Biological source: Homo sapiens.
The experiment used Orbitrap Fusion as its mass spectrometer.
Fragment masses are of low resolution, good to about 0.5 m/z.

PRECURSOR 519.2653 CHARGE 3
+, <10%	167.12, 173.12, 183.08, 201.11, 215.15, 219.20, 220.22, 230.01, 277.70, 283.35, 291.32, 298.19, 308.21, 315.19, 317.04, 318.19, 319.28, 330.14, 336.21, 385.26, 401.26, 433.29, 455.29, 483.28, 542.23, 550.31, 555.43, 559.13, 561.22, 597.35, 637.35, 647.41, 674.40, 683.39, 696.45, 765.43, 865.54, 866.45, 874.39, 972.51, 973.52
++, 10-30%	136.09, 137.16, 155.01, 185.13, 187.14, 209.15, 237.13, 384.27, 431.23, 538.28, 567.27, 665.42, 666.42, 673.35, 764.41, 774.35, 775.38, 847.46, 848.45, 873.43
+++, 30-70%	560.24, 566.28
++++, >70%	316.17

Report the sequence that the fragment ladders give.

From precursor m/z 519.2653 and charge 3+, the neutral mass comes to 1554.774 Da.

y series, read from the C-terminus, beginning at water plus a proton (19.018):
y ion 185.13: +166.11 = a gap that this step does not resolve
y ion 316.17: +131.04 = M
y ion 431.23: +115.06 = D
y ion 560.24: +129.01 = E
y ion 673.35: +113.11 = L/I
y ion 774.35: +101.00 = T
y ion 873.43: +99.08 = V
y ion 972.51: +99.08 = V
Last y ion to whole peptide (MH+): 583.27 = a gap that this step does not resolve

b ladder from the N-terminus, baseline proton = 1.007:
b2 201.11: +200.10 = perhaps A + E, or L/I + S, or T + V (order unknown)
b ion 683.39: +482.28 = a gap that this step does not resolve

Across the two ladders, b 201.11 to the complement of y 972.51: 383.17 = a gap that this step does not resolve

So far the sequence reads [200.10][383.17]VVTLEDM[166.11], with masses in place of the unread parts. I and L are not distinguished.

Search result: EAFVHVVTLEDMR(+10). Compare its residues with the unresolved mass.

200.10 Da is EA, whose residues add up to 200.080.
383.17 Da is FVH, whose residues add up to 383.196.
166.11 Da is R(+10), whose residues add up to 166.109.
The whole peptide comes to 1554.774 Da, against 1554.774 measured.

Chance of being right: 99%
Assignments:
316.17  y2+
566.28  b5-H2O+
560.24  y4+
774.35  y6+
673.35  y5+
185.13  y1+
431.23  y3+
567.27  b5-H2O+ M+1
873.43  y7+
764.41  b7-H2O+
775.38  y6+ M+1
972.51  y8+
542.23  y4-H2O+
561.22  y4+ M+1
173.12  a2+
555.43  y9++
874.39  y7+ M+1
298.19  y2-H2O+
765.43  b7-H2O+ M+1
433.29  b8-H2O++
167.12  y1-H2O+
183.08  b2-H2O+
683.39  b6+
674.40  y5+ M+1
201.11  b2+
973.52  y8+ M+1
330.14  b3-H2O+